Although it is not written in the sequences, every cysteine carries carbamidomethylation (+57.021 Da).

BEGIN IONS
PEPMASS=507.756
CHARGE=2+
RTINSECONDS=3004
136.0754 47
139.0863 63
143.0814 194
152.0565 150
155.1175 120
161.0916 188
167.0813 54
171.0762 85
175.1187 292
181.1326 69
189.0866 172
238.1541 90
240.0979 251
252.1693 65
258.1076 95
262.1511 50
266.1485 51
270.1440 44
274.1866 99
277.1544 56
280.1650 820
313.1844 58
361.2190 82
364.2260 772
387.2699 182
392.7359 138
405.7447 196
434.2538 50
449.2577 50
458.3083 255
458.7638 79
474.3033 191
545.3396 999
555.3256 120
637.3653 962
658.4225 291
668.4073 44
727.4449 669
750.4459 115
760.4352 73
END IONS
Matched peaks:
y5+ 637.3653
b3-H3PO4+ 280.1650
y1+ 175.1187
y4+ 474.3033
y6+ 750.4459
y3+ 361.2190
parent-H3PO4++ 458.7638
b2-H3PO4+ 167.0813
y2+ 262.1511
immonium Y 136.0754
Top candidate: S[Phospho]PLYLVSR 0.98
Intensity explained: 32%
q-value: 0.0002
Organism: Homo sapiens
Measured neutral mass: 1013.497 Da
Residues the ladder does not order: S1-P2
Probable second peptide in the scan: STS[Phospho]LSALVR (2+), giving b2+ 189.0866, y2+ 274.1866, y3+ 387.2699, y4+ 458.3083, y5+ 545.3396, y6+ 658.4225

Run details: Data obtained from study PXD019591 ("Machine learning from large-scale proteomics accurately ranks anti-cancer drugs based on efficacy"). The sample analysed here came from Homo sapiens. Urea lysis, trypsin digestion, Oasis HLB desalting, TiO2 phosphopeptide enrichment; LC-MS/MS on Dionex UltiMate 3000 with Q Exactive Plus, 60 min gradient, data-dependent HCD acquisition. Sample conditions: material: cancer cell line. The digesting enzyme was trypsin. Spectra were acquired on Q Exactive Plus.